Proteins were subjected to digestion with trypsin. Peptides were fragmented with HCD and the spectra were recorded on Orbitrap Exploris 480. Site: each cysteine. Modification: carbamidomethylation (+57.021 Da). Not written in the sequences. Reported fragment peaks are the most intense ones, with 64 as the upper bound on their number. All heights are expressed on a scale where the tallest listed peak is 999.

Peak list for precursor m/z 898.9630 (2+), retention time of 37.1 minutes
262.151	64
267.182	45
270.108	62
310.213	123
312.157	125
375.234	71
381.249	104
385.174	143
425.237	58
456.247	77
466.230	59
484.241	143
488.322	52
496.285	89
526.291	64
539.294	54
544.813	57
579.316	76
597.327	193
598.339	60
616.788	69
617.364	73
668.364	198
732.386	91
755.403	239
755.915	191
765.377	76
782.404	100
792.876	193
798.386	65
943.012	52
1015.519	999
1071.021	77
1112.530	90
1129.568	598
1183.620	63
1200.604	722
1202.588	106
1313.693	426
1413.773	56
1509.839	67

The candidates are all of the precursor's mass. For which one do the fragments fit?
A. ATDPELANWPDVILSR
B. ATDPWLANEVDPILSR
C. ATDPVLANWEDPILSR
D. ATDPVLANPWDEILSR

D; ATDPVLANPWDEILSR.

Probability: 0.99
Marked peaks:
- 262.15: y(2)
- 270.11: b(3)-H2O
- 310.21: PVL internal
- 312.16: DPV internal
- 375.23: y(3)
- 381.25: PVLA internal
- 385.17: b(4)
- 425.24: DPVL internal
- 456.25: a(5)
- 466.23: b(5)-H2O
- 484.24: b(5)
- 488.32: y(4)
- 579.32: b(6)-H2O
- 597.33: b(6)
- 617.36: y(5)
- 668.36: b(7)
- 732.39: y(6)
- 755.40: y(13)++
- 765.38: b(8)-NH3
- 782.40: b(8)
- 1015.52: y(8)
- 1112.53: y(9)-NH3
- 1129.57: y(9)
- 1200.60: y(10)
- 1313.69: y(11)